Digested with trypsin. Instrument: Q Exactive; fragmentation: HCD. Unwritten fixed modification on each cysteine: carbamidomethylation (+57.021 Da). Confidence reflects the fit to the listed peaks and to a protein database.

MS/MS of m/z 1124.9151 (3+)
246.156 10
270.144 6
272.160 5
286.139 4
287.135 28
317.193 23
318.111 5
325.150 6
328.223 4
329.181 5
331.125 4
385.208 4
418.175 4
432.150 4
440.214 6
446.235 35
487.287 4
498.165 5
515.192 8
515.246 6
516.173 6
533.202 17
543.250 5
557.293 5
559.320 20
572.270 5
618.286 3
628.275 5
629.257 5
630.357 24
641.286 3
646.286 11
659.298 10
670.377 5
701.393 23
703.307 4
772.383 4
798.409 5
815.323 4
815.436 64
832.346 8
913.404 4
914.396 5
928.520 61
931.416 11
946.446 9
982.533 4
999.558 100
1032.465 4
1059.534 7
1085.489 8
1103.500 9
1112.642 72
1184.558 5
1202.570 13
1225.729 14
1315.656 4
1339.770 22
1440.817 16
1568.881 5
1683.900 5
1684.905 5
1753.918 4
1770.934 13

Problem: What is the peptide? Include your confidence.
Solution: TNAMDIGEVTAVISSISDQTNLLALNAAIEAAR [0.99]

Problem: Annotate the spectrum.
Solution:
246.16: y2
272.16: int VTA
286.14: int DIG
287.14: b3
317.19: y3
318.11: int AMD
329.18: int TNL
331.13: int SDQ
385.21: int AAIE
418.18: b4
446.24: y4
515.19: b5-H2O
516.17: b5-NH3
533.20: b5
559.32: y5
628.28: b6-H2O
629.26: b6-NH3
630.36: y6
646.29: b6
701.39: y7
703.31: b7
798.41: y8-NH3
815.32: b8-NH3
815.44: y8
832.35: b8
913.40: b9-H2O
914.40: b9-NH3
928.52: y9
931.42: b9
982.53: y10-NH3
999.56: y10
1032.47: b10
1085.49: b11-H2O
1103.50: b11
1112.64: y11
1184.56: b12-H2O
1202.57: b12
1225.73: y12
1315.66: b13
1339.77: y13
1440.82: y14
1568.88: y15
1683.90: y16
1684.91: y16 M+1
1753.92: y17-NH3
1770.93: y17

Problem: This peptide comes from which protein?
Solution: Methyl-accepting chemotaxis protein (VSAL_I1636, B6EMD7), residues 372 to 404.